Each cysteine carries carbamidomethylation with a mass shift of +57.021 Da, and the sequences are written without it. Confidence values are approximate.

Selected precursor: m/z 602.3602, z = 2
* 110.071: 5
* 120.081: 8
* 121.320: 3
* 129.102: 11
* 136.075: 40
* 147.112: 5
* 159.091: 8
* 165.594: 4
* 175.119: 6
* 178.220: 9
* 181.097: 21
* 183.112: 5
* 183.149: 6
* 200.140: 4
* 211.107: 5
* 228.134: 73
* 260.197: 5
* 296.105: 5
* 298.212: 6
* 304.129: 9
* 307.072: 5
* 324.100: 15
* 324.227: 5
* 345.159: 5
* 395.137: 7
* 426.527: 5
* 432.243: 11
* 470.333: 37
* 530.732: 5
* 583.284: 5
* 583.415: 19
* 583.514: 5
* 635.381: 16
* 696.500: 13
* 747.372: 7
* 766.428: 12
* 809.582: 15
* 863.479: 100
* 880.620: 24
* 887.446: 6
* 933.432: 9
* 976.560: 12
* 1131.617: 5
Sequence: YCALLLPLLK
Confidence in the match: firm
Modified residues: only the fixed ones
Theoretical neutral mass: 1202.7097 Da
Matched intensity: 36%
Bond coverage: 7 of 9
From protein: Translation initiation factor eIF2B subunit epsilon (EIF2B5, Q13144)
Location: 617-626
Protein's organism: Homo sapiens
Measured neutral mass: 1202.706 Da
Residues the ladder does not order: Y1-C2, P7-L8
What each peak is:
* 110.071: 5 = n/a
* 120.081: 8 = n/a
* 121.320: 3 = n/a
* 129.102: 11 = y1-H2O
* 136.075: 40 = immonium Y
* 147.112: 5 = y1
* 159.091: 8 = n/a
* 165.594: 4 = n/a
* 175.119: 6 = n/a
* 178.220: 9 = n/a
* 181.097: 21 = n/a
* 183.112: 5 = n/a
* 183.149: 6 = n/a
* 200.140: 4 = n/a
* 211.107: 5 = n/a
* 228.134: 73 = n/a
* 260.197: 5 = y2
* 296.105: 5 = a2
* 298.212: 6 = int(ALL)
* 304.129: 9 = n/a
* 307.072: 5 = n/a
* 324.100: 15 = b2
* 324.227: 5 = int(LLP)
* 345.159: 5 = int(CAL)
* 395.137: 7 = b3
* 426.527: 5 = n/a
* 432.243: 11 = n/a
* 470.333: 37 = y4
* 530.732: 5 = n/a
* 583.284: 5 = n/a
* 583.415: 19 = y5
* 583.514: 5 = n/a
* 635.381: 16 = n/a
* 696.500: 13 = y6
* 747.372: 7 = n/a
* 766.428: 12 = n/a
* 809.582: 15 = y7
* 863.479: 100 = n/a
* 880.620: 24 = y8
* 887.446: 6 = n/a
* 933.432: 9 = n/a
* 976.560: 12 = n/a
* 1131.617: 5 = n/a

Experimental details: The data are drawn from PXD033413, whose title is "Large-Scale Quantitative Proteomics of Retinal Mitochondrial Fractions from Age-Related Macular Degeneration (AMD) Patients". The material is from Homo sapiens. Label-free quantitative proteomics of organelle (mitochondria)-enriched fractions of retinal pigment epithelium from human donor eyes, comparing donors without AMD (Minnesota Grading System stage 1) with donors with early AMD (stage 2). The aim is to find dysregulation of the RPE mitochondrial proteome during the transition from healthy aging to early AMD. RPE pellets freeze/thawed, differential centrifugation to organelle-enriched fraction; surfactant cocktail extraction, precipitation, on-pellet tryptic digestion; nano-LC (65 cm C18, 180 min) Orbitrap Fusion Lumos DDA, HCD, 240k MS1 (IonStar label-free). Sample conditions: material: retinal pigment epithelium, organelle-enriched fraction; clinical group: no AMD (Minnesota Grading System stage 1). The digestion used trypsin. Recorded on Orbitrap Fusion Lumos.